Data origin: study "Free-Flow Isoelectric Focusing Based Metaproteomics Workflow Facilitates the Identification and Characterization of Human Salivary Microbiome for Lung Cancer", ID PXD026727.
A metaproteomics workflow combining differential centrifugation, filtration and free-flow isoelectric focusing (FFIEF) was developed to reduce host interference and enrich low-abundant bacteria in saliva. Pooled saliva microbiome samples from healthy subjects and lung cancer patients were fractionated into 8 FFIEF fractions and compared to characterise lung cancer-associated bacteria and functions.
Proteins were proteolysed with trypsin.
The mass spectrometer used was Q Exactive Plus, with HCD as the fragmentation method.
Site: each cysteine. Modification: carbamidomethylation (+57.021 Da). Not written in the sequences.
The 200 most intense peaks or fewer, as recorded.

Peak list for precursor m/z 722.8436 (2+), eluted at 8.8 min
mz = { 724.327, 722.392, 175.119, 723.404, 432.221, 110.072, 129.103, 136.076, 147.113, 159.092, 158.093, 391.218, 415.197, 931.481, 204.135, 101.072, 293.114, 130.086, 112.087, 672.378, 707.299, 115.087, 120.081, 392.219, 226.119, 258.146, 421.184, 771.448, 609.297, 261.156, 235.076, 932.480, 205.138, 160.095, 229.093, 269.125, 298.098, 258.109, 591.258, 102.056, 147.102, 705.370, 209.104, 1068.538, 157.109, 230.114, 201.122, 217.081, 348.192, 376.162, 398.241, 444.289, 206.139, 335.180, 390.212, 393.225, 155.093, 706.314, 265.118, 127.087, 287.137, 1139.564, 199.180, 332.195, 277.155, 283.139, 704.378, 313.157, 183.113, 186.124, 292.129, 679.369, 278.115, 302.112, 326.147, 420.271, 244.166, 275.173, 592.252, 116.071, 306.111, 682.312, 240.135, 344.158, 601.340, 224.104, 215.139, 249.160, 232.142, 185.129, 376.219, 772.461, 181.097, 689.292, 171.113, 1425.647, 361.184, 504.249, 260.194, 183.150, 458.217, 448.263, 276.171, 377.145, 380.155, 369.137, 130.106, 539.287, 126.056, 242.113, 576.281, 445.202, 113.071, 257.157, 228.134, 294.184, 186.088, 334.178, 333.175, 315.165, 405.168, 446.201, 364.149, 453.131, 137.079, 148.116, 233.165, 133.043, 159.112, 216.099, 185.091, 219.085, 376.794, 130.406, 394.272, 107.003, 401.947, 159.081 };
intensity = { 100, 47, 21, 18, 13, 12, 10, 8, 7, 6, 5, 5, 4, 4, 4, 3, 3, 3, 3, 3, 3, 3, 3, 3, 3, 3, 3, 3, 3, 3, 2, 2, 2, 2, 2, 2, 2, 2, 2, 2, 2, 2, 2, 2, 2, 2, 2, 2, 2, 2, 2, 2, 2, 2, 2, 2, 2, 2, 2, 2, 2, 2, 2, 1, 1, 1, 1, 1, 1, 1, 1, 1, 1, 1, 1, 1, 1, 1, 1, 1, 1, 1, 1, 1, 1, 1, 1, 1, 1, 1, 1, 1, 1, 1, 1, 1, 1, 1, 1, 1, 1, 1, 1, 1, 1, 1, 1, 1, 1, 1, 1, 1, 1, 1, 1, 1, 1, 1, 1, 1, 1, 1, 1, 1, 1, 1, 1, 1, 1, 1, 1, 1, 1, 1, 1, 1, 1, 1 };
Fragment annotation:
ion	m/z
y1 +R	175.119
y5	601.340
y6 +A	672.378
y7 +V	771.448
y8 +C	931.481
y9 +H	1068.538
y10 +A	1139.564
b2 +M(+15.99)S	235.076
b3 +A	306.111
b4 +A	377.145
y1-H2O	157.109
y1-NH3	158.093
y2-NH3	257.157
b3-CH4SO	242.113
a3	278.115
internal-SAA	230.114
internal-AHC	369.137
immonium H	110.072
immonium R-NH3	112.087
immonium C(cam)	133.043
y7 isotope	772.461
y8 isotope	932.480
Suggested sequence: M(+15.99)SAAHCVANVNVR
Chance of being right: 99%
Runners-up: none found
Theoretical neutral mass: 1443.6711 Da
Mass error: +1.1 ppm
Matched intensity: 16%
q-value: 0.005
Specificity: one end was not made by the enzyme
Order not fixed by the main ion series: M1-S2, N9-V12